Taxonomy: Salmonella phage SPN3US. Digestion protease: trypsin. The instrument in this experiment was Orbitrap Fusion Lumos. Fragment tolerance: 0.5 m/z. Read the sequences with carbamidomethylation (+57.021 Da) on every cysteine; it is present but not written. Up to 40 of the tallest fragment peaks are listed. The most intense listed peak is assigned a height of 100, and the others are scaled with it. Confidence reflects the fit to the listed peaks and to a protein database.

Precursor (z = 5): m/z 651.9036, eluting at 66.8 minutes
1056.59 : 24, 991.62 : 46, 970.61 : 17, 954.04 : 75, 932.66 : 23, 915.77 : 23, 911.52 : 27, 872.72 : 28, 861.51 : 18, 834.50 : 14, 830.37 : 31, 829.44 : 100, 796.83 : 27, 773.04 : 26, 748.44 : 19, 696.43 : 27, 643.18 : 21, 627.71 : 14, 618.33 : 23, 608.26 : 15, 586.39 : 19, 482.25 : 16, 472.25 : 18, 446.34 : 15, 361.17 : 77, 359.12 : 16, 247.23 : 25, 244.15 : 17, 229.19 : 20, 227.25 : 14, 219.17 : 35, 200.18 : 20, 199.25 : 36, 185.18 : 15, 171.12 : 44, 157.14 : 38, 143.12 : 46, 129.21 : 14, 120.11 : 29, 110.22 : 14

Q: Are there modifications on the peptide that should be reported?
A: Yes, this peptide has oxidation on M25.

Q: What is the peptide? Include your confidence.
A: VAILDENIAHDDKPGLYHHEEYVDM(ox)CR [confident]

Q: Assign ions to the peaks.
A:
m/z 482.25: y_3
m/z 627.71: y_9 2+
m/z 608.26: y_14 3+
m/z 773.04: y_18 3+
m/z 796.83: y_19 3+
m/z 872.72: y_21 3+
m/z 915.77: y_22 3+
m/z 954.04: y_23 3+
m/z 991.62: y_24 3+
m/z 171.12: b_2
m/z 199.25: b_4 2+
m/z 157.14: y_1-H2O
m/z 143.12: a_2
m/z 696.43: y_5 or y_10 2+
m/z 834.50: y_12 2+ or y_20 3+
m/z 911.52: y_14 2+ or a_9
m/z 110.22: imm H

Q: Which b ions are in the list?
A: b2 and b4.

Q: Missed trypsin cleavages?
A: Zero missed sites.